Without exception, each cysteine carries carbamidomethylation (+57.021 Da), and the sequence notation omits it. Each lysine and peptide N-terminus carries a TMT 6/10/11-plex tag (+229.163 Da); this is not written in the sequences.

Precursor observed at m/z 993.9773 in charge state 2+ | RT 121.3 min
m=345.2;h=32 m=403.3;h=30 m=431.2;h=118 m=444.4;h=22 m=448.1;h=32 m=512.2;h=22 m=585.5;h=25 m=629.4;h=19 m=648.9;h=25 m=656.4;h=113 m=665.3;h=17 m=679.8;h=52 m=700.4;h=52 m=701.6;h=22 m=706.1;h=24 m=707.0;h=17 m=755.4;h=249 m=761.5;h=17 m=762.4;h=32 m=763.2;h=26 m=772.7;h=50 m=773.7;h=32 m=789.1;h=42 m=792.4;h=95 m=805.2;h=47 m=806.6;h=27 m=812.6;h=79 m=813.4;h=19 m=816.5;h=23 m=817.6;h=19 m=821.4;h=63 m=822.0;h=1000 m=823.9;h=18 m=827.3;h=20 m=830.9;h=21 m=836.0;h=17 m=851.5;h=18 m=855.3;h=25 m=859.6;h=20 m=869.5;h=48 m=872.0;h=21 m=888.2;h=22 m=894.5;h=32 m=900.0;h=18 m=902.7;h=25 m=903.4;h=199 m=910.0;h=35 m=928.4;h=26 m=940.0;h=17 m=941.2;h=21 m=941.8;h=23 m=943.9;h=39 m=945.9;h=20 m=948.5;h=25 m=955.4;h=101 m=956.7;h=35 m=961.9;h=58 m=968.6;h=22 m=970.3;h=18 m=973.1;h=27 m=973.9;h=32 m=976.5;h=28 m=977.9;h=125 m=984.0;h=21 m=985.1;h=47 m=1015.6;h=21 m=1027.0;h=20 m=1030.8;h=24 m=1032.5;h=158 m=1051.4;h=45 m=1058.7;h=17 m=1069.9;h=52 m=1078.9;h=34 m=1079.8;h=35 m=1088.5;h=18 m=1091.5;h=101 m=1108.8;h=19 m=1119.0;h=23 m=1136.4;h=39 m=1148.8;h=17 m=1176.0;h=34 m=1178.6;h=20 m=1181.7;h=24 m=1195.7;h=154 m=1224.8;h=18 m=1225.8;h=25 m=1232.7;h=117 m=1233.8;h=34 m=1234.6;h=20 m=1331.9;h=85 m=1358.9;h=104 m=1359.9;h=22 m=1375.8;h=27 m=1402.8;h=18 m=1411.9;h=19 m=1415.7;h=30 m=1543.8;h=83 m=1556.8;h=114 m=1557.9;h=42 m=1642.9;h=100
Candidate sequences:
* SNPGAVGGYYYGQVYY, very strong, 99%
Mods: only the fixed ones | Elemental formula: C91[13C]4H128N19[15N]O27 | Calculated monoisotopic mass: 1985.9362 Da | Precursor mass error: +1.9 ppm | Matched intensity: 38% | Bond coverage: 12 of 15 | Protein match: Ubiquitin carboxyl-terminal hydrolase 47 C-terminal domain-containing protein (PAPYR_2407, A0ABQ8UQB4) | Species: Paratrimastix pyriformis | Termini: one end was not made by the enzyme | Residues the ladder does not order: S1-N2, P3-G4
Assigned peaks:
755.4: b(6)+
1032.5: b(9)+
1195.7: b(10)+
431.2: b(2)+
1232.7: y(10)+
1556.8: y(14)+
656.4: b(5)+
1358.9: b(11)+
955.4: y(7)+
1642.9: b(14)+
792.4: y(6)+
1331.9: y(11)+
1543.8: b(13)+
812.6: b(7)+
869.5: b(8)+
985.1: p-H2O++
1557.9: y(14)+ M+1
1233.8: y(10)+ M+1
345.2: y(2)+
403.3: a(2)+
1415.7: b(12)+
585.5: b(4)+
444.4: y(3)+
1359.9: b(11)+ M+1
1015.6: b(9)-NH3+
629.4: y(5)+
813.4: b(7)+ M+1

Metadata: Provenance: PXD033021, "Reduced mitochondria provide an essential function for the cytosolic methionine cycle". Organism(s): Paratrimastix pyriformis. Sample details: material: cells; tmt channels: differential centrifugation subcellular fractions (LOPIT). Protease for the digest: trypsin. Fragmentation was carried out by CID, with Orbitrap Fusion as the instrument. Low-resolution MS/MS; allow 0.5 m/z on fragment masses.